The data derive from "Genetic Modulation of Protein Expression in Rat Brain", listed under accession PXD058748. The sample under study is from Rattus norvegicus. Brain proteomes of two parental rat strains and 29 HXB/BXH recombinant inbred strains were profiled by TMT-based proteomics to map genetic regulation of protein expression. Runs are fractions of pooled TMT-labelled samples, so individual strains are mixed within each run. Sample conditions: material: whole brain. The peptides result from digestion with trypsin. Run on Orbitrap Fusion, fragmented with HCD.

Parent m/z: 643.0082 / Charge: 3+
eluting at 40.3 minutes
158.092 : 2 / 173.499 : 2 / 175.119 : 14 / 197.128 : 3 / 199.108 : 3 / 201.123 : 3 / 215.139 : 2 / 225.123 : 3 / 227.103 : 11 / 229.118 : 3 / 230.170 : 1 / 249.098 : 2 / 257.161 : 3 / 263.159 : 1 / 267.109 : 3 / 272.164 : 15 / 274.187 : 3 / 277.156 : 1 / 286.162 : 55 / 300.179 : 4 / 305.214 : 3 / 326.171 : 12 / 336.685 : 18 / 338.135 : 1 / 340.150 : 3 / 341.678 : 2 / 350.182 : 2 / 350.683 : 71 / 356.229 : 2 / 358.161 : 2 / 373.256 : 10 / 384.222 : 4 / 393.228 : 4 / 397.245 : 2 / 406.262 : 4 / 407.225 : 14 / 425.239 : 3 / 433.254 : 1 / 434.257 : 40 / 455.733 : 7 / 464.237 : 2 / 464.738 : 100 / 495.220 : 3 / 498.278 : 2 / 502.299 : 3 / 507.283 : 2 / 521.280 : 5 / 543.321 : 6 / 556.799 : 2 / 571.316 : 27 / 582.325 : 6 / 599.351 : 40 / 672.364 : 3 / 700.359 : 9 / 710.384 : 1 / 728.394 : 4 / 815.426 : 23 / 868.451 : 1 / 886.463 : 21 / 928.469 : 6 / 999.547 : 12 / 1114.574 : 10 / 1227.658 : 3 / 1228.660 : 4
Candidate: [TMTpro]-EHELDLASEPEVVR (high)
Molecular formula: C77[13C]7H136N20[15N]2O29
Calculated mass: 1926.0019 Da
Mass error: +0.4 ppm
Share of listed intensity explained: 90%
Measured neutral mass: 1926.003 Da
Residues whose order the peaks leave open: none
Ions assigned:
mz,ion
158.09,y1-NH3
175.12,y1
199.11,internal-EP-CO
201.12,internal-LD-CO
227.10,internal-EP
229.12,internal-LD
249.10,internal-HE-H2O
257.16,y2-NH3
267.11,internal-HE
274.19,y2
277.16,b2-H2O^2
286.16,b2^2
300.18,y5^2
305.21,cleaved tag
326.17,internal-PEV
340.15,internal-ELD-H2O
341.68,b3-H2O^2
350.68,b3^2
356.23,y3-NH3
358.16,internal-ELD
373.26,y3
406.26,a1
407.23,b4^2
425.24,internal-PEVV
434.26,b1
455.73,b5-H2O^2
464.74,b5^2
495.22,internal-HELD
502.30,y4
521.28,b6^2
543.32,a2
556.80,b7^2
571.32,b2
582.33,y5-NH3
599.35,y5
672.36,a3
700.36,b3
710.38,y6-H2O
728.39,y6
815.43,y7
868.45,y8-H2O
886.46,y8
928.47,b5
999.55,y9
1114.57,y10
1227.66,y11
1228.66,y11+i